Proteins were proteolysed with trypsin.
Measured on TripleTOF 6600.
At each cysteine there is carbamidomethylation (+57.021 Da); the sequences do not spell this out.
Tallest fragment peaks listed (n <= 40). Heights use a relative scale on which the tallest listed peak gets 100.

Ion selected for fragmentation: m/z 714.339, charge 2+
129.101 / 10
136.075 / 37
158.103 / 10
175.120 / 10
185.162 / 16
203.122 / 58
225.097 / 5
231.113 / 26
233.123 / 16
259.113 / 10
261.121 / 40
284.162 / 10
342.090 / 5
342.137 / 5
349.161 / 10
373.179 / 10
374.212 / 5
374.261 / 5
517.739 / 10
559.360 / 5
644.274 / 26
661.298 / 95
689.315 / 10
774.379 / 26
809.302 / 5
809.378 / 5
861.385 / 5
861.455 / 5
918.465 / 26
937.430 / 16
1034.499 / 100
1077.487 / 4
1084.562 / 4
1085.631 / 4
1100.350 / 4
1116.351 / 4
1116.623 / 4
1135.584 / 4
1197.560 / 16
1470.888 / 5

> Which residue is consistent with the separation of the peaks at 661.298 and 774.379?
Gap: 113.081 | Match: leucine or isoleucine (L/I) | Residue mass: 113.084

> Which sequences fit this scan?
MVYPYLPEEMR
Confidence: almost certain
Other candidates: none close

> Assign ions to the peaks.
175.120: y1
661.298: y5
774.379: y6
1034.499: y8
1197.560: y9
231.113: b2
644.274: y5-NH3
203.122: a2
261.121: internal YP
136.075: immonium Y

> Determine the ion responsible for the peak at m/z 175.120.
m/z 175.120, ion y1, the last residue (R), charge 1+.